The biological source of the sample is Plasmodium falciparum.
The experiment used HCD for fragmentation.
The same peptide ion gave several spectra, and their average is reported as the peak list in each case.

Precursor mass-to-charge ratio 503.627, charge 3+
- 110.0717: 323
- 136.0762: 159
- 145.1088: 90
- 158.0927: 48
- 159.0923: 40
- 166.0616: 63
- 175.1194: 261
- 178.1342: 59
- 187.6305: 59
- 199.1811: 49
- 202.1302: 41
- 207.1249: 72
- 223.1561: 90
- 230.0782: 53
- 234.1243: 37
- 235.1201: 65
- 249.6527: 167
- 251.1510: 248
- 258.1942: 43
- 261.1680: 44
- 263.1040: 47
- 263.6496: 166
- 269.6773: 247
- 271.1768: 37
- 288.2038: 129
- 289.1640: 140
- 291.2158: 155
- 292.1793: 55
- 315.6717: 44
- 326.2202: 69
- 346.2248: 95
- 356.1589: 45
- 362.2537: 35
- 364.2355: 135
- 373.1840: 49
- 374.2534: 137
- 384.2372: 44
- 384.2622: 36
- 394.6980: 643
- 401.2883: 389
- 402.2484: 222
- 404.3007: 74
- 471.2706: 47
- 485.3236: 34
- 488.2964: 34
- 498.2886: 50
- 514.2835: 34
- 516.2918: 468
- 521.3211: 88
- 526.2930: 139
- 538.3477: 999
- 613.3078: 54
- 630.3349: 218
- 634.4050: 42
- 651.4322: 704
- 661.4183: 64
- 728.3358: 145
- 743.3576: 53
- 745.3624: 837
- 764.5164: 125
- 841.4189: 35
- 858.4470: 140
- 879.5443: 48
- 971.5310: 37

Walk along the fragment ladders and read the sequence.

The 3+ precursor at m/z 503.627 corresponds to a neutral mass of 1507.859 Da.

Reading the y ions from the C-terminus, with water plus a proton (19.018) as the start:
y1 175.1194: +156.1016 = R
y2 288.2038: +113.0844 = L/I
y3 401.2883: +113.0845 = L/I
y4 538.3477: +137.0594 = H
y5 651.4322: +113.0845 = L/I
y6 764.5164: +113.0842 = L/I
y7 879.5443: +115.0279 = D
How far from the last y ion to MH+? 629.32 = an unassigned stretch

Beginning at a proton (1.007), read the b ions from the N-terminus:
b1 202.1302: +201.1229 = G with the terminal +144.10
b2 289.1640: +87.0338 = S
b3 402.2484: +113.0844 = L/I
b4 516.2918: +114.0434 = N
b5 630.3349: +114.0431 = N
b6 745.3624: +115.0275 = D
b7 858.4470: +113.0846 = L/I
b8 971.5310: +113.0840 = L/I

The matching sequence is (+144.10)-GSLNNDIIHLLR, which has a calculated mass of 1507.859 Da. Telling L from I takes more than these masses.

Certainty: confident
Fragment annotation: 538.3477: y4; 745.3624: b6; 651.4322: y5; 516.2918: b4; 401.2883: y3; 110.0717: immonium H; 175.1194: y1; 251.1510: int. IH; 269.6773: y4^2+; 402.2484: b3; 630.3349: b5; 728.3358: b6-NH3; 858.4470: b7; 289.1640: b2; 374.2534: a3; 364.2355: int. IIH; 288.2038: y2; 764.5164: y6; 223.1561: int. IH-CO; 145.1088: tag ion; 521.3211: y4-NH3; 326.2202: y5^2+; 613.3078: b5-NH3; 230.0782: int. ND; 879.5443: y7; 158.0927: y1-NH3; 261.1680: a2; 384.2372: b3-H2O; 634.4050: y5-NH3; 202.1302: b1; 271.1768: y2-NH3; 971.5310: b8; 384.2622: y3-NH3; 841.4189: b7-NH3; 488.2964: y8-H2O^2+